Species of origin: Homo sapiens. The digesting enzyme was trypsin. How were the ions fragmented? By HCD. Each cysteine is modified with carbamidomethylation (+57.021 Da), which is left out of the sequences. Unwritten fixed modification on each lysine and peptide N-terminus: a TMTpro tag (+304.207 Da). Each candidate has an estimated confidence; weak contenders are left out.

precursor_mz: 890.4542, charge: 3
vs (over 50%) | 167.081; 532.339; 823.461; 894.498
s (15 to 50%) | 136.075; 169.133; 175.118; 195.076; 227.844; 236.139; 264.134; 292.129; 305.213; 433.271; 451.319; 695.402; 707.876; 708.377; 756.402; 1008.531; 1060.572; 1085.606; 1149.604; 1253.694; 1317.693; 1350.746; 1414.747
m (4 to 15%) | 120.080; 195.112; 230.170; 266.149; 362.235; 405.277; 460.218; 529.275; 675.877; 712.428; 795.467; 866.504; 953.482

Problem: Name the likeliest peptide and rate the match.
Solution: GAVYQAPS(ph)PPPAPVGLGSM(ox)AVFR
Confidence: almost certain

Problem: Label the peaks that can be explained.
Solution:
- imm. F, 120.080
- imm. Y, 136.075
- y1, 175.118
- internal-PP, 195.112
- internal-YQ-CO, 264.134
- internal-PPA, 266.149
- internal-YQ, 292.129
- whole tag, 305.213
- b1, 362.235
- a2, 405.277
- b2, 433.271
- internal-YQAP, 460.218
- b3, 532.339
- y14-CH4SO²⁺, 675.877
- b4, 695.402
- y14²⁺, 707.876
- y14²⁺+i, 708.377
- y15²⁺, 756.402
- a5, 795.467
- b5, 823.461
- a6, 866.504
- b6, 894.498
- y9, 953.482
- b8-H3PO4, 1060.572
- y11-CH4SO, 1085.606
- y11, 1149.604
- y13-CH4SO, 1253.694
- y13, 1317.693
- y14-CH4SO, 1350.746
- y14, 1414.747

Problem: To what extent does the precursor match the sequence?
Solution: With a calculated m/z of 890.4542, the error comes to 0.0 ppm.

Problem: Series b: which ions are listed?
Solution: b1, b2, b3, b4, b5 and b6.

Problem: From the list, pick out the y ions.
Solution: y1, y9, y11, y13, y14 and y15.